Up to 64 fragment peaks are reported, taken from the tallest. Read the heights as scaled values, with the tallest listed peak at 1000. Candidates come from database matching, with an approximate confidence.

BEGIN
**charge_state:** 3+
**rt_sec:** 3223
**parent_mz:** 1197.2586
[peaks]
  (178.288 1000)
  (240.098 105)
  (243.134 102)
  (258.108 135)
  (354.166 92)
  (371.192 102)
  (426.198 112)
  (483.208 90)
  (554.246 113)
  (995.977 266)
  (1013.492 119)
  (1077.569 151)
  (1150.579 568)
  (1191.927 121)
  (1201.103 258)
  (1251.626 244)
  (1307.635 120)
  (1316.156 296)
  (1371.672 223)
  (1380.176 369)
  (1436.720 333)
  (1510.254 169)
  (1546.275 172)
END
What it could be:
- QELEAFIEQTTPVLPASEEERDTQPTLSFQR (prob. 0.90)
Modifications: none
Intensity explained: 61%
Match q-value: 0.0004
Protein: ATP-dependent Clp protease ATP-binding subunit ClpA (clpA, P0ABI1)
Species: Escherichia coli
Fragment ions: 240.098 (b2-H2O), 243.134 (EL internal), 258.108 (b2), 354.166 (b3-NH3), 371.192 (b3), 483.208 (b4-NH3), 554.246 (b5-NH3), 995.977 (y17²⁺), 1077.569 (y9), 1150.579 (y20²⁺), 1201.103 (y21²⁺), 1251.626 (y22²⁺), 1307.635 (b23²⁺), 1380.176 (y24²⁺), 1436.720 (y25²⁺), 1510.254 (y26²⁺)

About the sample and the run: The material is from Escherichia coli. Conditions of this sample: run type: fraction series; strain: K12; material: affinity pull-down eluate from cell lysate; genotype: SPA-tagged nusG; treatment: anti-FLAG pull-down, bait NusG; extract: sulfo-SDA crosslinked tryptic peptides, peptide size exclusion fraction; fraction: SEC fraction 06. Cleavage enzyme: trypsin. MS instrument: Orbitrap Fusion Lumos.